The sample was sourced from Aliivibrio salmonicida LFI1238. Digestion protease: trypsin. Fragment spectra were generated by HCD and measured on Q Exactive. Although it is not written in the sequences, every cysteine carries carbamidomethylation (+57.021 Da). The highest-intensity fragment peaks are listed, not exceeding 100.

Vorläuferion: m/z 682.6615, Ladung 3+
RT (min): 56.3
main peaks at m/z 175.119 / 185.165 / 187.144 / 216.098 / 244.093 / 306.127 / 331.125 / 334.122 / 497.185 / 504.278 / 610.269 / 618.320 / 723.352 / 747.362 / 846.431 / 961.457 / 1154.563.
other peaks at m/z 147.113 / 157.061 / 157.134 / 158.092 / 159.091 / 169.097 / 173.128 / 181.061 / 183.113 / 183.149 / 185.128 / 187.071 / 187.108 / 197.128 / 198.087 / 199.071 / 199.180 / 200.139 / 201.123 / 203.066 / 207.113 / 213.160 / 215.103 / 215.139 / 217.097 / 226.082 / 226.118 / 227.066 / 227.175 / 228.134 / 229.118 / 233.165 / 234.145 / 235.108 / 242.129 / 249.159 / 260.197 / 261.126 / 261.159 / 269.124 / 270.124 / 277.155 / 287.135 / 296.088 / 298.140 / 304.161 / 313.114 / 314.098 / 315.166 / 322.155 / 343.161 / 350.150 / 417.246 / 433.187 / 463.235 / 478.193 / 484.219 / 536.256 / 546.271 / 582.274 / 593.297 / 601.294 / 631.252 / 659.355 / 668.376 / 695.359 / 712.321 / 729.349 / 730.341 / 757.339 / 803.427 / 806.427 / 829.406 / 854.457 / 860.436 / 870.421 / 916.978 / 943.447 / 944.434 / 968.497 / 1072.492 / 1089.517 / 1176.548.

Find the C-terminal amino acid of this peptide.
Arginine, written R.

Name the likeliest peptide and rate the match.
{"M[+15.9949]WYIIFSQDVENSLER": 0.99}

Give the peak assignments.
747.362 is y6+, 497.185 is b3+, 618.320 is y5+, 334.122 is b2+, 961.457 is y8+, 610.269 is b4+, 175.119 is y1+, 846.431 is y7+, 331.125 is internal SQD, 723.352 is b5+, 504.278 is y4+, 306.127 is a2+, 216.098 is internal SQ, 244.093 is internal QD, 187.108 is internal DV-CO, 304.161 is y2+, 729.349 is y6-H2O+, 201.123 is internal SL, 582.274 is a4+, 730.341 is y6-NH3+, 601.294 is y5-NH3+, 1072.492 is y9-NH3+, 1176.548 is y10+, 478.193 is internal FSQD, 229.118 is internal VE, 417.246 is y3+, 235.108 is internal FS, 1089.517 is y9+, 217.097 is internal FS-H2O, 313.114 is internal SQD-H2O, 695.359 is a5+, 249.159 is internal YI-CO, 433.187 is b3-CH4SO+, 944.434 is y8-NH3+, 546.271 is b4-CH4SO+, 277.155 is internal YI, 159.091 is W immonium, 207.113 is internal FS-CO, 870.421 is b6+, 659.355 is b5-CH4SO+, 199.180 is internal II-CO, 350.150 is internal WY, 270.124 is b2-CH4SO+, 233.165 is internal IF-CO, 287.135 is y2-NH3+, 227.175 is internal II, 198.087 is internal SQ-H2O, 215.103 is internal DV, 536.256 is y9-H2O++, 173.128 is internal SL-CO, 463.235 is internal WYI, 261.159 is internal IF, 158.092 is y1-NH3+, 806.427 is b6-CH4SO+, 343.161 is internal QDV, 183.113 is internal SL-H2O, 829.406 is y7-NH3+, 943.447 is y8-H2O+, 315.166 is internal NSL, 322.155 is internal WY-CO

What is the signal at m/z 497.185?
For m/z 497.185, the assignment is b3+: the first 3 residues (MWY), charge 1+.

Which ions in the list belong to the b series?
b2, b3, b4, b5 and b6.

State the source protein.
YCII-related domain-containing protein (VSAL_I1145, B6EJ99), residues 1 to 16.

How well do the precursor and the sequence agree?
theoretical_mz=682.6594; error=+3.0 ppm.